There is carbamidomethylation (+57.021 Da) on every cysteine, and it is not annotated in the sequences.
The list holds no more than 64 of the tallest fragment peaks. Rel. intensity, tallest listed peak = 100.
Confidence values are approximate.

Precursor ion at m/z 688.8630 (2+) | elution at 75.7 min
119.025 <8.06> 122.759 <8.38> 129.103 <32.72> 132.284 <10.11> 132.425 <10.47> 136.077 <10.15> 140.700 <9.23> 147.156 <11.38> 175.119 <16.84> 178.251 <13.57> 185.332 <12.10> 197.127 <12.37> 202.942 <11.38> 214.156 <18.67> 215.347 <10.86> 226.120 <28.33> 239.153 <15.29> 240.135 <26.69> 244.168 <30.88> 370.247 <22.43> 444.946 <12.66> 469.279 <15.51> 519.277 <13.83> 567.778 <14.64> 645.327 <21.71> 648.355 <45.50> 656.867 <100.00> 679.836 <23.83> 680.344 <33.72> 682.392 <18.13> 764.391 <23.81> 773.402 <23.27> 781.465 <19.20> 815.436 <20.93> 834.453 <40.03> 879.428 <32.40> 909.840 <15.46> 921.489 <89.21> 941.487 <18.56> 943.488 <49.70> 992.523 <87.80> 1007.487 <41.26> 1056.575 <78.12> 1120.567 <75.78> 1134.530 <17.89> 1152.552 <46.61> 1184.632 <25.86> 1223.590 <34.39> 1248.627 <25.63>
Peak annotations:
| m/z | ion |
|---|---|
| 175.119 | y_1 |
| 239.153 | b_2-18 |
| 240.135 | b_2-17 |
| 370.247 | b_3 |
| 656.867 | precursor-64^2 |
| 680.344 | precursor-17^2 |
| 764.391 | y_6 |
| 879.428 | y_7 |
| 943.488 | y_8-64 |
| 1007.487 | y_8 |
| 1056.575 | y_9-64 |
| 1120.567 | y_9 |
| 1184.632 | y_10-64 |
| 1248.627 | y_10 |
Peptide: KQIQDLEM(ox)SLR
Est. probability: 0.99
Not ruled out: n/a
Modifications: oxidation on M8
Cleavages seen: 6 of 10
From protein: Myosin-4 (unc-54, P02566)
Protein positions: 961-971
Protein's organism: Caenorhabditis elegans
Measured neutral mass: 1375.711 Da
Stretches of unproven order: L6-L10
Further peaks fit a co-eluting peptide: GPACASSVTVLCR/2 at m/z 689.33, with b_3 226.120, y_5 648.355, y_7 834.453, y_8 921.489, y_9 992.523, y_10 1152.552, y_11 1223.590

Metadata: The sample was obtained from Caenorhabditis elegans. Recorded for this sample: material: whole body; genotype: wild type; treatment: Pseudomonas lurida MYb11; time: 12 h post L4 (young adult); medium: peptone-free medium plates. Peptides were produced with trypsin as the protease. Measured on Orbitrap Fusion Lumos (HCD).